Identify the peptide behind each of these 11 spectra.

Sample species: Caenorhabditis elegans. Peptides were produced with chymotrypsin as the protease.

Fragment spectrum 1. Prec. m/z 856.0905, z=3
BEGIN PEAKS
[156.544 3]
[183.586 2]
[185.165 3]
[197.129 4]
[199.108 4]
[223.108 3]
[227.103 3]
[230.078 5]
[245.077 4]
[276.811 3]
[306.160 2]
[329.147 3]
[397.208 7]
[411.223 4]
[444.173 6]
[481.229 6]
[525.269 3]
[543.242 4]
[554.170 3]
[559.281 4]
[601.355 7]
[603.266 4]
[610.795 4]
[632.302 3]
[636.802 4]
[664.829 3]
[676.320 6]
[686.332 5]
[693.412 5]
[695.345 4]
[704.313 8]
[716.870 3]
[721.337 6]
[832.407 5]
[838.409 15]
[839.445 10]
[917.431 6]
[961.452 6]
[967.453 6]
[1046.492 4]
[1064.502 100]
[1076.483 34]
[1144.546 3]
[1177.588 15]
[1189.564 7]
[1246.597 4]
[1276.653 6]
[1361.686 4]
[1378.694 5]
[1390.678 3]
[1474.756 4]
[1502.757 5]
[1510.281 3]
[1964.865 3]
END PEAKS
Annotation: y2 (223.108); y8 (838.409); y9 (967.453); y10 (1064.502); y11 (1177.588); y12 (1276.653); b5 (603.266); b6 (704.313); b7 (832.407); b8 (961.452); b8²⁺ (481.229); b9 (1076.483); b10 (1189.564); b12²⁺ (695.345); b13 (1502.757); y10-H2O (1046.492); b11-H2O²⁺ (636.802); b12-H2O²⁺ (686.332); a6 (676.320); internal-PE-CO (199.108); internal-PE (227.103); internal-ED (245.077); internal-IPEG (397.208)
Peptide: TRANC[Carbamidomethyl]TKEDLTVIPEGTRTEAGF
Confidence: almost certain
Mods: carbamidomethylation on C5; Chemical formula: C107H176N32O39S; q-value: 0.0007

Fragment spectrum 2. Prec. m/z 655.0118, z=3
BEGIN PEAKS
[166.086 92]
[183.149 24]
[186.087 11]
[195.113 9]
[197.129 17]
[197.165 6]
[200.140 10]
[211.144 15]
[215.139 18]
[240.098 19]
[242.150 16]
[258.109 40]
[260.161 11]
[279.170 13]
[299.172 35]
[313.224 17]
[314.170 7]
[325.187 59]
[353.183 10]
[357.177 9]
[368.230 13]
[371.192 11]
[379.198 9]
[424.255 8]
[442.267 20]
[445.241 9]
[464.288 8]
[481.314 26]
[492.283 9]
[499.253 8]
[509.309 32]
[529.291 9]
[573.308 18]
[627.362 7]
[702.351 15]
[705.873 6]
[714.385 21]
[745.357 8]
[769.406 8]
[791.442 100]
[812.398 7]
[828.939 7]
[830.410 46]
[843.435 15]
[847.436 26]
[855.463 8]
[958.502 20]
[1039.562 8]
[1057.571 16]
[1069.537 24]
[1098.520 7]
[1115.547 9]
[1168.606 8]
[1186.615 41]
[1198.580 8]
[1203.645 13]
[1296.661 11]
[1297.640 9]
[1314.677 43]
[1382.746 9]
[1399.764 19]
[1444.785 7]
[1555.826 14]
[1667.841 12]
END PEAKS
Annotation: y1 (166.086); y2 (279.170); b2 (200.140); b3 (313.224); b4 (442.267); b5 (573.308); b6 (702.351); b7 (830.410); b8 (958.502); b9 (1057.571); b9²⁺ (529.291); b10 (1186.615); b11 (1314.677); b12²⁺ (714.385); b13 (1555.826); b4-H2O (424.255); b7-H2O (812.398); b9-H2O (1039.562); b10-H2O (1168.606); b11-H2O (1296.661); b11-NH3 (1297.640); b12-NH3²⁺ (705.873); b13-H2O²⁺ (769.406); b14-NH3 (1667.841); internal-EQ-H2O (240.098); internal-QL (242.150); internal-EQ (258.109); internal-AIE (314.170); internal-EQL-H2O (353.183); internal-VEQ (357.177); internal-EQL (371.192); internal-EQLQ (499.253)
Peptide: KAIEMEQKVEQLQEIF
Confidence: almost certain
Mods: none; Chemical formula: C87H143N21O28S; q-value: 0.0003

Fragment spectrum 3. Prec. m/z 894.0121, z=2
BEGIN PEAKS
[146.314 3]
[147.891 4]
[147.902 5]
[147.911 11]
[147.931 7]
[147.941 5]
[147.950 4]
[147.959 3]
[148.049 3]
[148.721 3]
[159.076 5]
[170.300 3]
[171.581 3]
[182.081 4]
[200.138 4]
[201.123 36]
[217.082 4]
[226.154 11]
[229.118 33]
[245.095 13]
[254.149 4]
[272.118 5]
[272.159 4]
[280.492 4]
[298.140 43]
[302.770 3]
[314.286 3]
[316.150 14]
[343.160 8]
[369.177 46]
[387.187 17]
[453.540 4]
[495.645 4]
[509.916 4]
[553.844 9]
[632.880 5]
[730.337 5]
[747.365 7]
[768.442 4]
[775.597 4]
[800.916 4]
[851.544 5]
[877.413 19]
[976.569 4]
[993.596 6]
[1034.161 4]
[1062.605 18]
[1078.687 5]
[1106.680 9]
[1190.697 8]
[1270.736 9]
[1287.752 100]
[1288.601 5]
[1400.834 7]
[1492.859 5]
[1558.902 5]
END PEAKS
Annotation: y1 (182.081); y9 (1062.605); y10 (1190.697); y11 (1287.752); y12 (1400.834); y14 (1558.902); b2 (229.118); b3 (316.150); b4 (387.187); b14 (1492.859); y11-NH3 (1270.736); b3-H2O (298.140); b4-H2O (369.177); a2 (201.123); internal-SA (159.076); internal-PK (226.154); internal-ISA-H2O (254.149); internal-ISA (272.159)
Peptide: DISALPKGKRVNVNLY
Confidence: almost certain
Mods: none; Chemical formula: C80H135N23O23; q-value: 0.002

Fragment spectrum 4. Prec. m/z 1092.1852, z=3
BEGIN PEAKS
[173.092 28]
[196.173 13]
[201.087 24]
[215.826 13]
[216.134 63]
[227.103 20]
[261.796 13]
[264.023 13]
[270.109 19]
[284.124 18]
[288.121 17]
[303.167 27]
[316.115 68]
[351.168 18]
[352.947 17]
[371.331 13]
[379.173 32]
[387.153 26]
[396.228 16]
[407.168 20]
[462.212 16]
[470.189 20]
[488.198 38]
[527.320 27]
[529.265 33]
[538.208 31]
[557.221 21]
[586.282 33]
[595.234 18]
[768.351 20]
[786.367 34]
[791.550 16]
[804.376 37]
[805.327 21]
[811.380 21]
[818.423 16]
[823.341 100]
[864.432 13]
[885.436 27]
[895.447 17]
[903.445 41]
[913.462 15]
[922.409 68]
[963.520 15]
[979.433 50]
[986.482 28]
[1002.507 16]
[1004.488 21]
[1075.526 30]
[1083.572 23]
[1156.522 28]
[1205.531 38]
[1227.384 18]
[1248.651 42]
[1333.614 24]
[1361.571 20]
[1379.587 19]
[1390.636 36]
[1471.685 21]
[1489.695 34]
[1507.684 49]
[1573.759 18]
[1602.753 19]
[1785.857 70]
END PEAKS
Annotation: y9 (963.520); y12 (1248.651); y15 (1573.759); y17 (1785.857); b2 (201.087); b3 (316.115); b4 (387.153); b5 (488.198); b8 (804.376); b9 (903.445); b10 (1004.488); b11 (1075.526); b13 (1333.614); b14 (1390.636); b15 (1489.695); b23²⁺ (1156.522); b5-H2O (470.189); b6-H2O (557.221); b8-H2O (786.367); b9-H2O (885.436); b10-H2O (986.482); b11-H2O²⁺ (529.265); b15-H2O (1471.685); a2 (173.092); a3 (288.121); internal-SK (216.134); internal-PE (227.103); internal-PDG (270.109); internal-GPE (284.124); internal-SSK (303.167); internal-PDGH (407.168); internal-PDGHM (538.208); internal-PDGHMG (595.234)
Peptide: AEDATSKTVTAEEGVPDGHMGLDVGPESSKIF
Confidence: highly likely
Mods: none; Chemical formula: C139H220N36O53S; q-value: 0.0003

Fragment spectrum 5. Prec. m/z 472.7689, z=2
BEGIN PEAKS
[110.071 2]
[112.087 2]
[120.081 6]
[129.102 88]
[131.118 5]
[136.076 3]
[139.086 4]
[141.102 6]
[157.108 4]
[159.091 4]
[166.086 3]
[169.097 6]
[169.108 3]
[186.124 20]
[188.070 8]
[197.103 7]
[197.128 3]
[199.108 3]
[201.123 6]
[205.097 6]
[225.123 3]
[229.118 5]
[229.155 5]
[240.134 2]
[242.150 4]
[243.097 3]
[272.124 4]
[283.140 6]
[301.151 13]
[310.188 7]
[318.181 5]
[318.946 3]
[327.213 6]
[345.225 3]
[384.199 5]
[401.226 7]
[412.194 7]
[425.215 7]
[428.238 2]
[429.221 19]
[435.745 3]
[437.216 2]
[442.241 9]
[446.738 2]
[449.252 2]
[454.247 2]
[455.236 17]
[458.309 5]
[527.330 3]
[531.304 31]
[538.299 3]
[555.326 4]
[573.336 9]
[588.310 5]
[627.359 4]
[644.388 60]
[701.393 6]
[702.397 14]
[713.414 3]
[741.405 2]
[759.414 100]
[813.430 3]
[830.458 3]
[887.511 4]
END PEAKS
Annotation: y1 (205.097); y2 (318.181); y4 (531.304); y5 (644.388); y6 (759.414); y7 (887.511); b2 (186.124); b3 (301.151); b6 (627.359); y6-H2O (741.405); y7-NH3²⁺ (435.745); b2-NH3 (169.097); b3-H2O (283.140); b4-NH3²⁺ (199.108); internal-DL-CO (201.123); internal-DL (229.118); internal-LGR (327.213); internal-DLGR (442.241); imm. R-NH3 (112.087); imm. W (159.091)
Peptide: GKDLGRLW
Confidence: almost certain
Mods: none; Chemical formula: C43H69N13O11; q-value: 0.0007

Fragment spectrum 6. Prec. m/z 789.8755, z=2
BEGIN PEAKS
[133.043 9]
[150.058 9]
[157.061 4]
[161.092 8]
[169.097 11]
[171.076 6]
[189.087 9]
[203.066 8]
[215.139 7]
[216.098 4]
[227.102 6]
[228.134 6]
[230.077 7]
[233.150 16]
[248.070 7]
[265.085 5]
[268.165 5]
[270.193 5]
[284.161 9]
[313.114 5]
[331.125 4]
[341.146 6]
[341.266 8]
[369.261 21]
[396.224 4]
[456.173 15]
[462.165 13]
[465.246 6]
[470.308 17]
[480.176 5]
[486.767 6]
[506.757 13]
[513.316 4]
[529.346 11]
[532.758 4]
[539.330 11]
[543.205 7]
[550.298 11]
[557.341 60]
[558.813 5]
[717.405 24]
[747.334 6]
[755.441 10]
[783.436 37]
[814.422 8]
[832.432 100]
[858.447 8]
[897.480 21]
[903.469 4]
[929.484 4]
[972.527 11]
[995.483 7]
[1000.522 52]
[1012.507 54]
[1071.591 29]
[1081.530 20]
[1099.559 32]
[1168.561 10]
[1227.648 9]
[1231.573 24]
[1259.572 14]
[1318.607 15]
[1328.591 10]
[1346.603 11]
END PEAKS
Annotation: y2 (233.150); b2 (270.193); b3 (369.261); b4 (470.308); b5 (557.341); b7 (783.436); b8 (897.480); b9 (1012.507); b9²⁺ (506.757); b11 (1259.572); b12 (1346.603); y2-H2O (215.139); b5-H2O (539.330); b9-NH3 (995.483); b10-H2O (1081.530); b12-H2O (1328.591); a3 (341.266); a5 (529.346); a7 (755.441); a11 (1231.573); a12 (1318.607); internal-TS-CO (161.092); internal-TS-H2O (171.076); internal-TS (189.087); internal-DS (203.066); internal-PE (227.102); internal-ND (230.077); internal-SC[Carbamidomethyl] (248.070); internal-PEN (341.146); internal-PEND (456.173); internal-PENDS (543.205); imm. C(cam) (133.043)
Peptide: RLVTSPENDSC[Carbamidomethyl]STL
Confidence: almost certain
Mods: carbamidomethylation on C11; Chemical formula: C63H107N19O26S; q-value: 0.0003

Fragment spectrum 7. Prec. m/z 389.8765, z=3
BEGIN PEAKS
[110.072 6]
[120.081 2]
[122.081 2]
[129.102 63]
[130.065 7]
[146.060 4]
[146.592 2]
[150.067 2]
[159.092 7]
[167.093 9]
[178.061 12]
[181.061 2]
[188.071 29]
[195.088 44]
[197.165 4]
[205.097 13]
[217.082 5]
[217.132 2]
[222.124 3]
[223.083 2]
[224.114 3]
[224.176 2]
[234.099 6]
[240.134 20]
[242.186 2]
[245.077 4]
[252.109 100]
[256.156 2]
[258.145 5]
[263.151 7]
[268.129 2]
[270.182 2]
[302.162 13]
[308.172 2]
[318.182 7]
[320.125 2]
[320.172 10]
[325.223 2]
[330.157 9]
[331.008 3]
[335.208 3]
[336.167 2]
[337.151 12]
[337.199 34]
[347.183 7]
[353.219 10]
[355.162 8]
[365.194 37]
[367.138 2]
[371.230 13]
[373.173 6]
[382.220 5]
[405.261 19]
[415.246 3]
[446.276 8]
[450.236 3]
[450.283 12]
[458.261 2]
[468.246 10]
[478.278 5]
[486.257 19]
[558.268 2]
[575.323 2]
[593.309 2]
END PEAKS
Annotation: y1 (205.097); y2 (318.182); y3 (446.276); y4 (575.323); b2 (195.088); b3 (252.109); b4 (365.194); b5 (478.278); b6 (593.309); b3-H2O (234.099); b4-H2O (347.183); a2 (167.093); a3 (224.114); a4 (337.199); a5 (450.283); internal-HGL (308.172); internal-EKI-H2O (353.219); internal-DEK-H2O (355.162); internal-EKI (371.230); internal-DEK (373.173); internal-IDEK (486.257); imm. H (110.072); imm. W (159.092)
Peptide: GHGLIDEKIW
Confidence: almost certain
Mods: none; Chemical formula: C54H82N14O15; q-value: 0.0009

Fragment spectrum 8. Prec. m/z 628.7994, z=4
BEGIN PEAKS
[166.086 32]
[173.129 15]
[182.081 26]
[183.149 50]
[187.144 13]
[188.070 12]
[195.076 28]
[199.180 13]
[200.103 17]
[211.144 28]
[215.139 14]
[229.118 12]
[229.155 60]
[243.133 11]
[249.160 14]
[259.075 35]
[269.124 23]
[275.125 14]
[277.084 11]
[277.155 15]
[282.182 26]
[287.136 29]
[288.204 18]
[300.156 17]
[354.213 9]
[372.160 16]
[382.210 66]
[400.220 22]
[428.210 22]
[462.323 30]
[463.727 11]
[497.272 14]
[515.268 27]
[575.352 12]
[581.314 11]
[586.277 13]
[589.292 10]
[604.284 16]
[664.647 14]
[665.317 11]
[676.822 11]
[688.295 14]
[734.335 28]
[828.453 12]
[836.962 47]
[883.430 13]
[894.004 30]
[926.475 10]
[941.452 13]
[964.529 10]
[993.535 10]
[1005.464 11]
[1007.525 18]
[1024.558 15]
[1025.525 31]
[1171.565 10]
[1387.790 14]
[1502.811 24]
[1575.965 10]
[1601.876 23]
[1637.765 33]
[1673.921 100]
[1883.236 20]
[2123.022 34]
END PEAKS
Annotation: y1 (182.081); y8 (993.535); y8²⁺ (497.272); y11²⁺ (676.822); y12²⁺ (734.335); y14 (1637.765); y15²⁺ (883.430); y15³⁺ (589.292); y17²⁺ (1005.464); y18 (2123.022); b2 (277.084); b2-H2O (259.075); b3-H2O (372.160)
Peptide: EM[Oxidation]LLEDKGLDDEDIERKVGEY
Confidence: highly likely
Mods: oxidation on M2; Chemical formula: C106H170N26O42S; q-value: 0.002

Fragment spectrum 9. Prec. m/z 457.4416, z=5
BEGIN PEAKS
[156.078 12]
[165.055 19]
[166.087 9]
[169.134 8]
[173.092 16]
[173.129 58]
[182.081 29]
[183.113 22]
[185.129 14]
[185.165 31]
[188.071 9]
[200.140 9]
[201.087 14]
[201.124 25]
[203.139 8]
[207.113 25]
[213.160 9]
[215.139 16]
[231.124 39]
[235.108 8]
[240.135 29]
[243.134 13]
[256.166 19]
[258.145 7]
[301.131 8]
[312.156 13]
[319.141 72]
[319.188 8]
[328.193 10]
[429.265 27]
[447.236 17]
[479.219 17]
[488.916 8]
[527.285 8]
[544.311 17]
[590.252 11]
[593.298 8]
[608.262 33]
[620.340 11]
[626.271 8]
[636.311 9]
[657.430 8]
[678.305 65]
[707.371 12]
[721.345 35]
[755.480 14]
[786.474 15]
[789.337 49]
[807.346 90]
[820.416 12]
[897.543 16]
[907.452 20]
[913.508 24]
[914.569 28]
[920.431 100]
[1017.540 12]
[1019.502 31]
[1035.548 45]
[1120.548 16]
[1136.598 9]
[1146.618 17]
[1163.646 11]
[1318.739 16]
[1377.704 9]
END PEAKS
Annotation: y1 (182.081); y2 (319.141); y3 (447.236); y5 (678.305); y6 (807.346); y7 (920.431); y8 (1019.502); y9 (1120.548); b2 (200.140); b5 (544.311); b9 (1035.548); b10 (1163.646); y2-H2O (301.131); y6-H2O (789.337); b2-NH3 (183.113); b3-NH3 (312.156); b5-NH3 (527.285); b6-NH3²⁺ (328.193); b9-H2O (1017.540); b10-NH3 (1146.618); internal-AE-CO (173.092); internal-TV-CO (173.129); internal-VI-CO (185.165); internal-AE (201.087); internal-TV (201.124); internal-SF-CO (207.113); internal-VI (213.160); internal-IE-CO (215.139); internal-SF (235.108); internal-EK-H2O (240.135); internal-IE (243.134); internal-EK (258.145)
Peptide: KAESKKSFEKTVIEC[Carbamidomethyl]AKHY
Confidence: almost certain
Mods: carbamidomethylation on C15; Chemical formula: C101H163N27O31S; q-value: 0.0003

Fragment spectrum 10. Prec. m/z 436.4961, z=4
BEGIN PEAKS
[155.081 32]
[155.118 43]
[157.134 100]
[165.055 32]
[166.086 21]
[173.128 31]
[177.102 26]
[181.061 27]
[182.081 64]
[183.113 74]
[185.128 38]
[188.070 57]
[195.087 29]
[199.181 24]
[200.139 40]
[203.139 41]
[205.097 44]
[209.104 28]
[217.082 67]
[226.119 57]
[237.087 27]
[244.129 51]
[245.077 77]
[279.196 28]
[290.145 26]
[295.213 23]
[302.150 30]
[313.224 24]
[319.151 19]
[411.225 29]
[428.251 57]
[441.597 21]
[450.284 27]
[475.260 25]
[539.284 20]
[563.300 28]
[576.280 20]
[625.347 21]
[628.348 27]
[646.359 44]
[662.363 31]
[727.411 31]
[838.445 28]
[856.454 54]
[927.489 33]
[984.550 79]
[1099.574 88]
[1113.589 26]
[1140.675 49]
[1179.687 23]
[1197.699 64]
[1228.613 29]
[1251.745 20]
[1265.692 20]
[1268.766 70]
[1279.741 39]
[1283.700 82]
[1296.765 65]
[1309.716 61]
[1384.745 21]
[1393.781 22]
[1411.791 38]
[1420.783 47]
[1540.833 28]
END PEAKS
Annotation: y2 (203.139); b2 (200.139); b3 (313.224); b4 (428.251); b10 (1197.699); b11 (1296.765); b12 (1411.791); b13 (1540.833); y2-H2O (185.128); b2-NH3 (183.113); b3-H2O (295.213); b4-NH3 (411.225); b10-H2O (1179.687); b11-NH3 (1279.741); b12-H2O (1393.781); a11 (1268.766)
Peptide: KAIDKEVRKEVDEAL
Confidence: almost certain
Mods: none; Chemical formula: C75H131N21O26; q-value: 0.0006

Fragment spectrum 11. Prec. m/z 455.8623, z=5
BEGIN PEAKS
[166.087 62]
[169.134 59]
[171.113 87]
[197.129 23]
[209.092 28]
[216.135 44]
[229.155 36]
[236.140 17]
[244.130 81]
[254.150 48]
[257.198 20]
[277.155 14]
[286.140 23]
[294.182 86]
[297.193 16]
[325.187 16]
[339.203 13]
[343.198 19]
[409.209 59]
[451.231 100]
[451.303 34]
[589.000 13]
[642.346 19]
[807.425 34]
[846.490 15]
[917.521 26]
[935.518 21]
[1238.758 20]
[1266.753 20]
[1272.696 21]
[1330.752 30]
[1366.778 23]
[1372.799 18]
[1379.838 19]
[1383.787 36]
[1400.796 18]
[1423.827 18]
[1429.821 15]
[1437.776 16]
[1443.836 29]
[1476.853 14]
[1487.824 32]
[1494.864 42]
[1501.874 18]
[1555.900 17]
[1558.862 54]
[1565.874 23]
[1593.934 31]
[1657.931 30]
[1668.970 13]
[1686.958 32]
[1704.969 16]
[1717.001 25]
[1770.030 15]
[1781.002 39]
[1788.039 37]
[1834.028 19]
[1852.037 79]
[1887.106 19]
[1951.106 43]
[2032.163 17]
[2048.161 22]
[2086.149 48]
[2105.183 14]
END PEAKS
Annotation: y1 (166.087); y2 (294.182); y3 (409.209); y7 (807.425); y8 (935.518); y12 (1437.776); y13 (1565.874); y15 (1781.002); y16 (1852.037); y17 (1951.106); y18 (2048.161); y19 (2105.183); b2 (171.113); b4 (325.187); y2-NH3 (277.155); y13-CH4SO (1501.874); y15-CH4SO (1717.001); y16-CH4SO (1788.039); y16-H2O (1834.028); y17-CH4SO (1887.106); a4 (297.193); internal-GPV (254.150); internal-DGL (286.140); internal-VKD (343.198)
Peptide: GLGPVASKKKQM[Oxidation]VKDGLLDKF
Confidence: almost certain
Mods: oxidation on M12; Chemical formula: C102H175N27O29S; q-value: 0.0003